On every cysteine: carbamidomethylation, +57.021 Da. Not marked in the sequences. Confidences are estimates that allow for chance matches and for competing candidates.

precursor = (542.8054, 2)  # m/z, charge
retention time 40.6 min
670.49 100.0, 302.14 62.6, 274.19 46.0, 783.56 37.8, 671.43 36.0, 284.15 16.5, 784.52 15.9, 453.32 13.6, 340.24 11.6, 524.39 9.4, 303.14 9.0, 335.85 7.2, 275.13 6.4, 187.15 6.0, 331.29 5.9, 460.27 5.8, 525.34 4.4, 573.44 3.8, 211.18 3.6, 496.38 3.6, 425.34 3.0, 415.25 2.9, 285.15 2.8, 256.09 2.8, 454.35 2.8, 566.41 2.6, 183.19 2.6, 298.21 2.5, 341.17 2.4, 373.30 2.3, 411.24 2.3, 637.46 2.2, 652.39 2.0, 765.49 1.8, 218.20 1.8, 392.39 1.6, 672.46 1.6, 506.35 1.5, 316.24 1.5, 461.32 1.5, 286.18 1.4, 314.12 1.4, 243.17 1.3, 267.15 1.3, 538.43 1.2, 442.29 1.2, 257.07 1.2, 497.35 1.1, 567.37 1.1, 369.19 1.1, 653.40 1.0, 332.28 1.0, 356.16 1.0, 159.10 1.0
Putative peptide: DWLPLELAK
How sure: confident
Next best: -
Chemical formula: C52H81N11O14
Bonds covered: 5 of 8
Neutral mass: 1083.596 Da
Peak annotations:
670.49 100.0 [y6], 302.14 62.6 [b2], 274.19 46.0 [a2], 783.56 37.8 [y7], 671.43 36.0 [y6 M+1], 284.15 16.5 [b2-18], 784.52 15.9 [y7 M+1], 453.32 13.6 [unassigned], 340.24 11.6 [unassigned], 524.39 9.4 [unassigned], 303.14 9.0 [unassigned], 335.85 7.2 [y6^2+], 275.13 6.4 [unassigned], 187.15 6.0 [unassigned], 331.29 5.9 [y3], 460.27 5.8 [y4], 525.34 4.4 [unassigned], 573.44 3.8 [y5], 211.18 3.6 [unassigned], 496.38 3.6 [unassigned], 425.34 3.0 [unassigned], 415.25 2.9 [b3], 285.15 2.8 [unassigned], 256.09 2.8 [unassigned], 454.35 2.8 [unassigned], 566.41 2.6 [unassigned], 183.19 2.6 [unassigned], 298.21 2.5 [unassigned], 341.17 2.4 [unassigned], 373.30 2.3 [unassigned], 411.24 2.3 [unassigned], 637.46 2.2 [unassigned], 652.39 2.0 [y6-18], 765.49 1.8 [unassigned], 218.20 1.8 [unassigned], 392.39 1.6 [unassigned], 672.46 1.6 [unassigned], 506.35 1.5 [unassigned], 316.24 1.5 [unassigned], 461.32 1.5 [y4 M+1], 286.18 1.4 [unassigned], 314.12 1.4 [unassigned], 243.17 1.3 [unassigned], 267.15 1.3 [unassigned], 538.43 1.2 [unassigned], 442.29 1.2 [unassigned], 257.07 1.2 [unassigned], 497.35 1.1 [unassigned], 567.37 1.1 [unassigned], 369.19 1.1 [unassigned], 653.40 1.0 [unassigned], 332.28 1.0 [unassigned], 356.16 1.0 [unassigned], 159.10 1.0 [unassigned]

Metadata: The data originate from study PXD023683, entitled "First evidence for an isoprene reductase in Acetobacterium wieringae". Conditions of this sample: organism: enrichment culture (Acetobacterium wieringae and Comamonas sp.); material: cells; medium: H2/bicarbonate minimal medium; treatment: isoprene; time: 10 days. Cleavage enzyme: trypsin. For these measurements the instrument was Orbitrap Fusion Lumos and fragmentation was done by HCD. The fragment scans are low resolution (about ±0.5 m/z).